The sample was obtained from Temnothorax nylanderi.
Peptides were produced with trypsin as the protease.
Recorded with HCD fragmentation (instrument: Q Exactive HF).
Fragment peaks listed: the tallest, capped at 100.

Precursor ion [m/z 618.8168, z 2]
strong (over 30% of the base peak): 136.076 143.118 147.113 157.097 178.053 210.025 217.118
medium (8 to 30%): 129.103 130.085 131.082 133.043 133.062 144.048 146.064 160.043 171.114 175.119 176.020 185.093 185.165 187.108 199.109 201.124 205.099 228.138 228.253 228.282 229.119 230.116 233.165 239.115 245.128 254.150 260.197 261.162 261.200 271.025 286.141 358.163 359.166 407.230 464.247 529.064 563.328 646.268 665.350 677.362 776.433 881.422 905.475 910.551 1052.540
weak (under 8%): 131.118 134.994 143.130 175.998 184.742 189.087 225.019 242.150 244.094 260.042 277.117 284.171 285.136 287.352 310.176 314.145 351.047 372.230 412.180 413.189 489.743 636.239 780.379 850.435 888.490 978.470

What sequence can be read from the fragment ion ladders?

The precursor ion at m/z 618.8168 carries charge 2+, so its neutral mass is 1235.619 Da.

Series: y; read from: C-terminus; start: water plus a proton (19.018):
y1 147.113: +128.095 = K
y2 310.176: +163.063 = Y
y3 407.230: +97.054 = P
y4 464.247: +57.017 = G
y6 677.362: +213.115 = maybe G + R, or N + V; order not shown
y7 776.433: +99.071 = V
y8 905.475: +129.042 = E
y9 1052.540: +147.065 = F
How far from the last y ion to MH+? 184.09 = maybe P + S; order not shown

Putting the steps together: [gap 184.09]FEV[gap 213.115]GPYK. This is not a full sequence.

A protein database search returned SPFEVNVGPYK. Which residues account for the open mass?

SP accounts for the 184.09 gap (calc. 184.085).
NV accounts for the 213.115 gap (calc. 213.111).
Peptide mass: 1235.619 Da (calculated).

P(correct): 99%
Peak assignments: [(136.076, "immonium Y"), (157.097, "a_2"), (147.113, "y_1"), (464.247, "y_4"), (776.433, "y_7"), (905.475, "y_8"), (129.103, "y_1-H2O"), (254.150, "internal VGP"), (185.093, "b_2"), (1052.540, "y_9"), (677.362, "y_6"), (130.085, "y_1-NH3"), (407.230, "y_3"), (310.176, "y_2")]